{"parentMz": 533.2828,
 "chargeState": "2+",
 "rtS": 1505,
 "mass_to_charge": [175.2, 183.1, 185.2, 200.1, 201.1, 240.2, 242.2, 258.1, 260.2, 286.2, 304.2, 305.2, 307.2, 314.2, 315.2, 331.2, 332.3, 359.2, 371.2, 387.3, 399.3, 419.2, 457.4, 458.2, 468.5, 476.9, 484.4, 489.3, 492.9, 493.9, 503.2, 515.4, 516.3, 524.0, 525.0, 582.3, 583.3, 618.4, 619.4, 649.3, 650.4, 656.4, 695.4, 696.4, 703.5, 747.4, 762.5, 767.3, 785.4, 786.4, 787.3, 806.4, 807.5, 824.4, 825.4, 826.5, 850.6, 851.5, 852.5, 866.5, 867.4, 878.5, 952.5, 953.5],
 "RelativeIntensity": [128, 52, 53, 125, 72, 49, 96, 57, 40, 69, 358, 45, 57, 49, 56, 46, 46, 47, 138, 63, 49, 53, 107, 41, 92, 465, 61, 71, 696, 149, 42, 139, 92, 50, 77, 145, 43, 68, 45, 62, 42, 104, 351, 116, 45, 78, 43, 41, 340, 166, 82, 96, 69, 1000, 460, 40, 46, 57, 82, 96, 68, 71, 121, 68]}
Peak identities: y1 (175.2), b2 (242.2), y2-H2O (286.2), y2 (304.2), b3 (371.2), y3 (419.2), y7(2+) (476.9), b4 (484.4), y4 (582.3), y4 M+1 (583.3), y5 (695.4), y5 M+1 (696.4), b6 (762.5), y6-H2O (806.4), y6 (824.4), y6 M+1 (825.4), y7 (952.5), y7 M+1 (953.5)
Proposed peptides:
1. IKELYDER: 0.99
PTMs: none
Formula: C47H76N12O16
Calculated mass: 1064.5502 Da
Backbone bonds with an ion: 7 of 7
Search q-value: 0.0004
Order taken from the database: none

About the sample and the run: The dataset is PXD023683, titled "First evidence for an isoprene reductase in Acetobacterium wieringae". For digestion, trypsin was used. Measured on Orbitrap Fusion Lumos (HCD). The fragment scans are low resolution (about ±0.5 m/z).